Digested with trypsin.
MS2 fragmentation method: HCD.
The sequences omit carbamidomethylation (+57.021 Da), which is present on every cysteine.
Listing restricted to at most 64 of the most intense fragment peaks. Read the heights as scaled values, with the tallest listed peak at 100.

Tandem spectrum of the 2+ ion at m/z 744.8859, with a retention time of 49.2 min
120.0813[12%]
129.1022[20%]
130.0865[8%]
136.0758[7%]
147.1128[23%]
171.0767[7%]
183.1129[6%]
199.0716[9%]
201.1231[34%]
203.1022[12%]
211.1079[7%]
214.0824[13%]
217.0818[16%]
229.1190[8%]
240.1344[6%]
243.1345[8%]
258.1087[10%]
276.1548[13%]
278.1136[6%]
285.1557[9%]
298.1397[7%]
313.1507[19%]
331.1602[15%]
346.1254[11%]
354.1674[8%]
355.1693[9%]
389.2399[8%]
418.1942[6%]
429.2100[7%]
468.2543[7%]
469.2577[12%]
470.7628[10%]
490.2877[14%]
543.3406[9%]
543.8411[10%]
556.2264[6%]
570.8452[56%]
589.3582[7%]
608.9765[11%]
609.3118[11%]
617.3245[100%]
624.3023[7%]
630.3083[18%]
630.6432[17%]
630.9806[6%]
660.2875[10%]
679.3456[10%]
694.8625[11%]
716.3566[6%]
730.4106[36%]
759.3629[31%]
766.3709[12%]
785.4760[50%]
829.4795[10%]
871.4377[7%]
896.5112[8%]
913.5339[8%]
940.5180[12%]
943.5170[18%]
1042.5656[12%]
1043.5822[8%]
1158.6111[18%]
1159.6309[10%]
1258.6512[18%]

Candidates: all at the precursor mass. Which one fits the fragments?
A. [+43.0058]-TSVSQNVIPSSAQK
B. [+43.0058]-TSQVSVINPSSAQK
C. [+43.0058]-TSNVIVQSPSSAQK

The answer is A. Looking at matched b and y ions, we get 10 for A, 3 for B and 2 for C.

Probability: 0.99
Explained peaks: y1-H2O+ 129.1022, y1-NH3+ 130.0865, y1+ 147.1128, b2-H2O+ 214.0824, b3-H2O+ 313.1507, b3+ 331.1602, b4+ 418.1942, internal VSQN 429.2100, y6+ 617.3245, b6+ 660.2875, y7+ 730.4106, b7+ 759.3629, y8+ 829.4795, y9+ 943.5170, y11+ 1158.6111